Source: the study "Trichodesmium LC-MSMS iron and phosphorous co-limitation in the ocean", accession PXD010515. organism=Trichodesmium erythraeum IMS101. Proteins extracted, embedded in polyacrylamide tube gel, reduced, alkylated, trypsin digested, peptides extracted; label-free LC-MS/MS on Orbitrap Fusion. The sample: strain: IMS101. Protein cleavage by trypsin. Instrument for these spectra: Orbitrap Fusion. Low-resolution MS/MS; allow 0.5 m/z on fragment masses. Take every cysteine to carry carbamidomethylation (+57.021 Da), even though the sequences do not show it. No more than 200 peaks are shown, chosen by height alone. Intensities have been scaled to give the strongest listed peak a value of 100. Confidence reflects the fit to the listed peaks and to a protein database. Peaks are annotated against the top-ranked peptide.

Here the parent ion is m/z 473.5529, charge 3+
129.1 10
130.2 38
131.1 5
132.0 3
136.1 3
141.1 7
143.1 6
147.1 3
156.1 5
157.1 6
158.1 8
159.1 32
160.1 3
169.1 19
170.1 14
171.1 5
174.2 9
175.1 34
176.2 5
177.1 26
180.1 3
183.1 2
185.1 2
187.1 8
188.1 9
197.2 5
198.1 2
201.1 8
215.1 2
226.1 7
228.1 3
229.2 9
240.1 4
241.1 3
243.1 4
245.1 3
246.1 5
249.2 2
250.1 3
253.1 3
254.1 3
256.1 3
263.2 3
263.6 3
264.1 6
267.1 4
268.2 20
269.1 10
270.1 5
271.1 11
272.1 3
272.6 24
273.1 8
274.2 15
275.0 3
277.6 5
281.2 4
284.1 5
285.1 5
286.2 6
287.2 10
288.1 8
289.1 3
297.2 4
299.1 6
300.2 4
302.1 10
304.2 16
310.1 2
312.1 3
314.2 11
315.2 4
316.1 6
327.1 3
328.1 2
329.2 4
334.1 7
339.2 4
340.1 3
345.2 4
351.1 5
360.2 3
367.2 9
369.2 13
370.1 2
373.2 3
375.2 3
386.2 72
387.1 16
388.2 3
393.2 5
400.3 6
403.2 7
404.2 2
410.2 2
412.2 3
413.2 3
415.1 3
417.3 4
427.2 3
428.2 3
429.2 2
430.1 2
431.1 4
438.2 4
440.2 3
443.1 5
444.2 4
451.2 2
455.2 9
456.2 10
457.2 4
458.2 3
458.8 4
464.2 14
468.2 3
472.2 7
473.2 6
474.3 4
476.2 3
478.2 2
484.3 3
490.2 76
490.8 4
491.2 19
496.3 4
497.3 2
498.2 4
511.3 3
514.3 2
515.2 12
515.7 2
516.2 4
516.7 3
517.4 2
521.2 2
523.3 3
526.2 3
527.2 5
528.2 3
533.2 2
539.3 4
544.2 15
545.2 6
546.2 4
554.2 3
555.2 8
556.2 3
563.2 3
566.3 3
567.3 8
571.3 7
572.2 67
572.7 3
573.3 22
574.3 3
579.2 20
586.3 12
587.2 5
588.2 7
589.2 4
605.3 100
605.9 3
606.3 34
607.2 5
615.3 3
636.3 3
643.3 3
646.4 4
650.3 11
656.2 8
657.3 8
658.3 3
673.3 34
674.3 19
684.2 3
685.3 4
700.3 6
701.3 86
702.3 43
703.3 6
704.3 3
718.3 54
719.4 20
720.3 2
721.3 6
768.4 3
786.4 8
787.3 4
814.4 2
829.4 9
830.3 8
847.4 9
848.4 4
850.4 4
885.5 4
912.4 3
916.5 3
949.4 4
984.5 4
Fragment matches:
* 175.1 = y1+
* 304.2 = y2+
* 490.2 = y3+
* 605.3 = y4+
* 718.3 = y5+
* 847.4 = y6+
* 271.1 = b2+
* 386.2 = b3+
* 572.2 = b4+
* 701.3 = b5+
* 814.4 = b6+
* 829.4 = y6-H2O+
* 369.2 = b3-NH3+
* 555.2 = b4-NH3+
* 456.2 = b7-H2O++
* 129.1 = a1+
* 544.2 = a4+
* 159.1 = immonium W
* 370.1 = b3-NH3+ isotope
* 387.1 = b3+ isotope
* 556.2 = b4-NH3+ isotope
* 702.3 = b5+ isotope
* 719.4 = y5+ isotope
* 848.4 = y6+ isotope
Top candidate: RNDWEIDWER
Reliability: 99%
Other possibilities: none close
Modifications: none
Chemical formula: C62H87N19O20
Share of listed intensity explained: 40%
Bonds covered: 8 of 9
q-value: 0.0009
Source protein: 5'-nucleotidase (Tery_1774, Q114P0)
Residues: 130-139
Precursor neutral mass: 1417.637 Da
Residues whose order the peaks leave open: R1-N2